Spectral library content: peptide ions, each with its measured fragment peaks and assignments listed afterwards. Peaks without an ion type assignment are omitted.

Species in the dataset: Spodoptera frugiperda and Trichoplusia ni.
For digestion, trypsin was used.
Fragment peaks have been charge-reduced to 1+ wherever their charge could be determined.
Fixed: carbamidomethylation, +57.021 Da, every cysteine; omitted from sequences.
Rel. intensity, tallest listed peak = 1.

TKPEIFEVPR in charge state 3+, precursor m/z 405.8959
120.081=0.901 imm(F)
136.589=0.037 y2²⁺
158.092=0.173 y1-NH3
175.119=0.517 y1
212.139=0.043 b2-H2O
230.149=0.133 b2
255.146=0.283 y2-NH3
272.172=0.573 y2
276.167=0.561 b5-H2O²⁺
340.187=0.278 internal PEI
371.240=0.648 y3
438.234=0.049 b4-H2O
439.221=0.048 b4-NH3
456.246=0.052 b4
482.277=0.150 y4-H2O
487.256=0.049 internal PEIF
500.284=1.000 y4
569.331=0.128 b5
647.355=0.546 y5
Est. probability: 0.98